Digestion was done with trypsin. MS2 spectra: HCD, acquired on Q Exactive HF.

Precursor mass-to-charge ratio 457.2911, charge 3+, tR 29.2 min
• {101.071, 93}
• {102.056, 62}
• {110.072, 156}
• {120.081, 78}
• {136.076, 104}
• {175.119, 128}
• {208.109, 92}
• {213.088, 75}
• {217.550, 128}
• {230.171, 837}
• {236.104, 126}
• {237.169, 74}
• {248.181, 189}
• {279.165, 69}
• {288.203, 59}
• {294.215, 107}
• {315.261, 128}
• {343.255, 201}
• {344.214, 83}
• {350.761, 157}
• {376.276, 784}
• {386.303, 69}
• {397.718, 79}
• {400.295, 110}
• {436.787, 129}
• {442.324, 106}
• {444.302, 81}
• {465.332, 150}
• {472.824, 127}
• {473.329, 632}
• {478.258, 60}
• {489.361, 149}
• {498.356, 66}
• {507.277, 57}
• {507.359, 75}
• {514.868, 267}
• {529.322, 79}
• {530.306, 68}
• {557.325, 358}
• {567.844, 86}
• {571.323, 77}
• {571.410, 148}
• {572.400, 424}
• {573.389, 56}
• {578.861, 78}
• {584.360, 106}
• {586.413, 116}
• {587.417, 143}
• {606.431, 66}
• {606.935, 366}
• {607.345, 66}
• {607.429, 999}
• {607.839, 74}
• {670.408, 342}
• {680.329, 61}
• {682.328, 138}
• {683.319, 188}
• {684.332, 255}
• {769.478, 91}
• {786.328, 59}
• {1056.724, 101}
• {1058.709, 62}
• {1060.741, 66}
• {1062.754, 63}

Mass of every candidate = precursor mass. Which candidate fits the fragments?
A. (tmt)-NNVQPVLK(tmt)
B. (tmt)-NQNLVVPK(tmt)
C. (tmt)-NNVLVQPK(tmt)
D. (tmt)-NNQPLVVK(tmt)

Which one? C, (tmt)-NNVLVQPK(tmt). Matched b and y ion counts: 4 for A, 5 for B, 7 for C and 2 for D.

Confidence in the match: almost certain, 99%
Fragment matches: 230.171 cleaved tag, 376.276 y1, 473.329 y2, 557.325 b3, 670.408 b4, 584.360 y3-NH3, 101.071 Imm-Q, 769.478 b5, 344.214 b1, 237.169 y2^2